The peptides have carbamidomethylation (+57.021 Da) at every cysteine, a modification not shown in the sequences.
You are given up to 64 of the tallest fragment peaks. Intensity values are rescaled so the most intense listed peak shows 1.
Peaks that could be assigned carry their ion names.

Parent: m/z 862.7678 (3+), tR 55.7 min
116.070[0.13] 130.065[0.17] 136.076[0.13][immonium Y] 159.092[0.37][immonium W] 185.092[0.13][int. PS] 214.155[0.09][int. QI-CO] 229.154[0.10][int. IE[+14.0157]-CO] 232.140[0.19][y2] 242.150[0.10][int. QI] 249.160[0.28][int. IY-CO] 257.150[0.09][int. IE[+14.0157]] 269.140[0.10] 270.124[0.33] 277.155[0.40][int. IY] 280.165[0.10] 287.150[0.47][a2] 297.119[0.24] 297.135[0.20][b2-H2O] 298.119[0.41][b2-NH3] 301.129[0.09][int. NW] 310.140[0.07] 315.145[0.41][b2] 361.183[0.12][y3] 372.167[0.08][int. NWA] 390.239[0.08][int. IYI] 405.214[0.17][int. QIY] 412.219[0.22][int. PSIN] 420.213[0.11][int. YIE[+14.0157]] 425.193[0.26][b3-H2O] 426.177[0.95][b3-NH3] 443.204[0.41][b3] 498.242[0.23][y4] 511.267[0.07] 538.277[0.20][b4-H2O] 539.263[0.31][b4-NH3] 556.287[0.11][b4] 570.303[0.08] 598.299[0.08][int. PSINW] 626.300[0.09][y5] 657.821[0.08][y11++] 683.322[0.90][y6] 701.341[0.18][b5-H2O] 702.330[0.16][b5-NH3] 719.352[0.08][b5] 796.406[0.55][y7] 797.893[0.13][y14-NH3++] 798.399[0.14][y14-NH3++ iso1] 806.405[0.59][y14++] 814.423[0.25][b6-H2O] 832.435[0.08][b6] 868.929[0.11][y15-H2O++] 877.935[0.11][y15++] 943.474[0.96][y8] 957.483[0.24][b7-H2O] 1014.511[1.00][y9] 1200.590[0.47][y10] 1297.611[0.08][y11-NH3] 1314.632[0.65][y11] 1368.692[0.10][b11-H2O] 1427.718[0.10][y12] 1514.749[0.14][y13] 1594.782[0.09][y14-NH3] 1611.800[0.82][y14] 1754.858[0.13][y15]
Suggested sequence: QWQIYIE[+14.0157]PSINWAFLGQHEGR
Estimated confidence: 90%
Mods: methylation on E7
Elemental formula: C121H172N32O32
Monoisotopic mass: 2585.2815 Da
Intensity explained: 92%
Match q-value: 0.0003
Precursor neutral mass: 2585.282 Da
Stretches of unproven order: Q1-W2, G20-R21

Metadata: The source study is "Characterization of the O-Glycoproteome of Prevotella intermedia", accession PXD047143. This one is from Prevotella intermedia ATCC 25611 = DSM 20706. Conditions of this sample: strain: ATCC 25611. Digestion was done with trypsin. Instrument = Orbitrap Fusion Lumos.